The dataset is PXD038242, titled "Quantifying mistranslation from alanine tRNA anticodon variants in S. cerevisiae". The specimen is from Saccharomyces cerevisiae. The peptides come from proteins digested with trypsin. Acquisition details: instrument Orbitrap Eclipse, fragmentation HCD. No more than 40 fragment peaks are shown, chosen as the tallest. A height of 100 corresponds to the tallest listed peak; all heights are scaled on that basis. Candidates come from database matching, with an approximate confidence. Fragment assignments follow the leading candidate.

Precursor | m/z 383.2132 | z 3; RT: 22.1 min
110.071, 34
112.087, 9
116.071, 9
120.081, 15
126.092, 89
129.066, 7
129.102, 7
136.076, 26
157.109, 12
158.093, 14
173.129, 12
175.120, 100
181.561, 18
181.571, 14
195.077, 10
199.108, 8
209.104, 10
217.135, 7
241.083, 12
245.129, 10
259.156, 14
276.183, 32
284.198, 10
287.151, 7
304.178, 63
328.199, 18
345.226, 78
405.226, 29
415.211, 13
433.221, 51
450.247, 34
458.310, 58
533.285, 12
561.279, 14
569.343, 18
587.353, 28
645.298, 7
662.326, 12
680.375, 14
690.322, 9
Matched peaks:
175.120 y(1) +R
345.226 y(2) +K[Acetyl]
458.310 y(3) +L
587.353 y(4) +E
304.178 b(2) +RF
433.221 b(3) +E
561.279 b(4) +Q
690.322 b(5) +E
157.109 y(1)-H2O
158.093 y(1)-NH3
328.199 y(2)-NH3
569.343 y(4)-H2O
287.151 b(2)-NH3
415.211 b(3)-H2O
276.183 a(2)
405.226 a(3)
533.285 a(4)
662.326 a(5)
284.198 internal LK[Acetyl]
112.087 immonium R-NH3
120.081 immonium F
126.092 immonium K(ac)-NH3
Interpretation: RFEQELK[Acetyl]R - confident
Chemical formula: C50H82N16O15
Calculated monoisotopic mass: 1146.6146 Da
Matched intensity: 73%
Cleavages seen: 6 of 7
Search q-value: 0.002
From protein: Minichromosome maintenance protein 5 (MCM5, P29496)
Residues: 713-720
Order not fixed by the main ion series: R1-F2